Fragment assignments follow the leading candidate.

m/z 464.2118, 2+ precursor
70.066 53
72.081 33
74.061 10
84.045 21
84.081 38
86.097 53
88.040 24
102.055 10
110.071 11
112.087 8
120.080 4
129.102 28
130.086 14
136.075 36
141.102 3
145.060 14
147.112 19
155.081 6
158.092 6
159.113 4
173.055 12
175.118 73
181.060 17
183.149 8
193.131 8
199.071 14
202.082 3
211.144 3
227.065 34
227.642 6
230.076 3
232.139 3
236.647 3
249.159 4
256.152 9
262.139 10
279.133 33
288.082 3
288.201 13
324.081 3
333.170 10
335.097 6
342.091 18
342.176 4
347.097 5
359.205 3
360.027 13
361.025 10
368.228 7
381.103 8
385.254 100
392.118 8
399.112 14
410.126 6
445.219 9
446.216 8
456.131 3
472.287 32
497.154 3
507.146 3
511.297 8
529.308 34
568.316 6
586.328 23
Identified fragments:
y1 175.118
y2 288.201
y3 385.254
y4 472.287
y4^2 236.647
y5 529.308
y6 586.328
b2 227.065
b3 342.091
b4 399.112
b5 456.131
y1-NH3 158.092
y3-NH3 368.228
y4-H2O^2 227.642
y5-H2O 511.297
y5-H2O^2 256.152
y6-H2O 568.316
y7-H2O^2 342.176
b3-H2O 324.081
b4-H2O 381.103
a1 84.045
a2 199.071
internal GS 145.060
internal DG 173.055
internal PI-CO 183.149
internal GGS 202.082
internal PI 211.144
internal DGG 230.076
internal DDG 288.082
P immonium 70.066
L/I immonium 86.097
D immonium 88.040
R-NH3 immonium 112.087
Leading candidate: [Gln->pyro-Glu]-QDDGGSPIR (firm, 99%)
Monoisotopic mass: 926.4094 Da | Precursor error: -0.4 ppm | Intensity explained: 62% | Backbone bonds with an ion: 7 of 8 | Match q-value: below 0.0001 | Protein: Neural cell adhesion molecule 1 (NCAM1, P13591) | Residues: 635-643 | Species: Homo sapiens | Neutral mass: 926.409 Da | Stretches of unproven order: Q1-D2

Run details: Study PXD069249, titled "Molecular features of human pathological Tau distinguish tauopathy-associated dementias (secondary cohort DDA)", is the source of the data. The sample analysed here came from Homo sapiens. Sample details: material: brain tissue, Brodmann area 39; extract: sarkosyl-insoluble fraction; clinical group: corticobasal degeneration. Digestion of the proteins employed trypsin. Measured on Q Exactive HF (HCD).